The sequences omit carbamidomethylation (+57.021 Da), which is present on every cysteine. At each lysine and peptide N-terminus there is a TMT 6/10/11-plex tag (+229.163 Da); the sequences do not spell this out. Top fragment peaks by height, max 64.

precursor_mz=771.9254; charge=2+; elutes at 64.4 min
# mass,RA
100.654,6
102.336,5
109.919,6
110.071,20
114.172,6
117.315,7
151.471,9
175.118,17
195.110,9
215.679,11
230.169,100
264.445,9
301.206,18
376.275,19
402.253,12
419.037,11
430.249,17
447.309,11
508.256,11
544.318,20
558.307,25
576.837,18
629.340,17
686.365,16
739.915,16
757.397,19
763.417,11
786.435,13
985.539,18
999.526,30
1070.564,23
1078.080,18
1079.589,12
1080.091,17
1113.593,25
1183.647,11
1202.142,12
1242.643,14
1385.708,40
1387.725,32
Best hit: AEQAGALEALQGR
ID confidence: 99%
PTMs: only the fixed ones; Chemical formula: C62[13C]4H112N19[15N]O22; Monoisotopic mass: 1541.8365 Da; Precursor error: -0.1 ppm; Cleavages seen: 10 of 12; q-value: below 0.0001; Source protein: Nuclear mitotic apparatus protein 1 N-terminal hook domain-containing protein (NUMA1, A0ABI8A9V2); Taxon: Felis catus; Observed mass: 1541.836 Da
Annotated peaks: y1 175.118, y5 544.318, y10 985.539, y11 1113.593, y12 1242.643, b1 301.206, b2 430.249, b3 558.307, b4 629.340, b5 686.365, b6 757.397, b8 999.526, b9 1070.564, b10 1183.647, a2 402.253, p-NH3++ 763.417, whole tag 230.169

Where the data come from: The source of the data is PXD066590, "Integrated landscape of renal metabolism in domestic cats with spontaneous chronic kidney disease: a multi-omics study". The sample was prepared from Felis catus. Experimental condition: material: kidney cortex. The peptides come from proteins digested with trypsin. The instrument was Orbitrap Fusion Lumos.